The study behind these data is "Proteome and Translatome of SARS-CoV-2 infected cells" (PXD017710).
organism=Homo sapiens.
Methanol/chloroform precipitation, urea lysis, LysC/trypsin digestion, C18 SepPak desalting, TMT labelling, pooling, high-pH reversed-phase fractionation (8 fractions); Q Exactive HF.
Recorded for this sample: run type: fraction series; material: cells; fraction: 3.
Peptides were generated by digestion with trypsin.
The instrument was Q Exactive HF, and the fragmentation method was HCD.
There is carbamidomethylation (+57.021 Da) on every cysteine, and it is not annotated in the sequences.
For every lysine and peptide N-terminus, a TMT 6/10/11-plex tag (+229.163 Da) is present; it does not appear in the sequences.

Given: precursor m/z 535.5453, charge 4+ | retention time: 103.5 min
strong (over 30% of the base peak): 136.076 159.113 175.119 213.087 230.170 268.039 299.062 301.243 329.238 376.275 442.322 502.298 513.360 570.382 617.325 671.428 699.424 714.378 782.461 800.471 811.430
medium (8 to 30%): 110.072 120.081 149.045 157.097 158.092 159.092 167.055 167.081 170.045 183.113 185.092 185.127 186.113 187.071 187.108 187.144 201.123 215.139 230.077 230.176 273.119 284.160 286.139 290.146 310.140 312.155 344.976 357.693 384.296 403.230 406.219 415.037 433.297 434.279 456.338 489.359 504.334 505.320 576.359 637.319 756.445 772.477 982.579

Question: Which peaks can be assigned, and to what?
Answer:
- b5+, 699.424
- y1+, 175.119
- y6+, 714.378
- y7+, 811.430
- internal SV-CO, 159.113
- b2+, 442.322
- y4+, 502.298
- b3+, 513.360
- tag ion, 230.170
- b1+, 329.238
- b4+, 570.382
- y5+, 617.325
- internal DP, 213.087
- b6+, 800.471
- b6-H2O+, 782.461
- a1+, 301.243
- a5+, 671.428
- internal SV, 187.108
- internal DPP, 310.140
- y7++, 406.219
- internal TL-CO, 187.144
- internal PDV, 312.155
- y3+, 403.230
- internal DP-CO, 185.092
- internal GE, 187.071
- b8-H2O+, 982.579
- y2-NH3+, 273.119
- internal ND, 230.077
- y1-NH3+, 158.092
- y6++, 357.693
- y2+, 290.146
- internal LA, 185.127
- a6+, 772.477
- internal TL, 215.139
- internal LS, 201.123
- internal LS-H2O, 183.113
- internal PPDVLD, 637.319

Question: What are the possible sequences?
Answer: VLAGETLSVNDPPDVLDR, 0.99

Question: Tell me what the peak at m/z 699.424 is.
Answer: Ion: b5+. m/z: 699.424. Corresponds to the first 5 residues (VLAGE), charge 1+.

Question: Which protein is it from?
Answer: Interleukin enhancer-binding factor 3 (ILF3, Q12906), residues 183 to 200.

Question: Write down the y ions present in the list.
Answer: y1, y2, y3, y4, y5, y6 and y7.

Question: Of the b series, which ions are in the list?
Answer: b1, b2, b3, b4, b5 and b6.